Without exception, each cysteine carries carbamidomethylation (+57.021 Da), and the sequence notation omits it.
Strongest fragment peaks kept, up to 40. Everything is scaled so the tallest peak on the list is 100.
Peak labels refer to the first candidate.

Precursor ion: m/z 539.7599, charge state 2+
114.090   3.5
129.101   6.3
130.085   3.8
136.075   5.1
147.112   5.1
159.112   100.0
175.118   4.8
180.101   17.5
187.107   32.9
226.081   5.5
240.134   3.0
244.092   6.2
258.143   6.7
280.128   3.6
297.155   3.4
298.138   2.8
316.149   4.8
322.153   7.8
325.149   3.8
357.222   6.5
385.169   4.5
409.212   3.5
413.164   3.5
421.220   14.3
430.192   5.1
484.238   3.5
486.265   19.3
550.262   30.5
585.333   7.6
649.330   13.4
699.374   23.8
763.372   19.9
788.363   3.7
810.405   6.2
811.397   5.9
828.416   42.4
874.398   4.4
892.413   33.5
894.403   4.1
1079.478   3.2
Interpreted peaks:
175.118	y1
322.153	y2
421.220	y3
550.262	y4
649.330	y5
763.372	y6
892.413	y7
187.107	b2
316.149	b3
430.192	b4
357.222	y3-CH4SO
486.265	y4-CH4SO
585.333	y5-CH4SO
699.374	y6-CH4SO
828.416	y7-CH4SO
874.398	y7-H2O
298.138	b3-H2O
413.164	b4-NH3
159.112	a2
226.081	EN-H2O internal
244.092	EN internal
Plausible peptides: {"SVENVEVM(ox)R": "99%"}
Theoretical neutral mass: 1077.5125 Da; Intensity explained: 80%; Bonds covered: 7 of 8; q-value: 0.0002; Protein match: Beta-1,3-glucanase-like protein (Fjoh_0200, A5FNI7); Organism: Flavobacterium johnsoniae; Residues whose order the peaks leave open: S1-V2

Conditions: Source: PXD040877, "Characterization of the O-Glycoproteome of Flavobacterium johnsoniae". Organism: Flavobacterium johnsoniae UW101. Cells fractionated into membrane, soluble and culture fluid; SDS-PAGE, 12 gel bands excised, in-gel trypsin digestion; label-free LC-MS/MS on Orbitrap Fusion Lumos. The sample was digested using trypsin. Acquisition instrument: Orbitrap Fusion Lumos.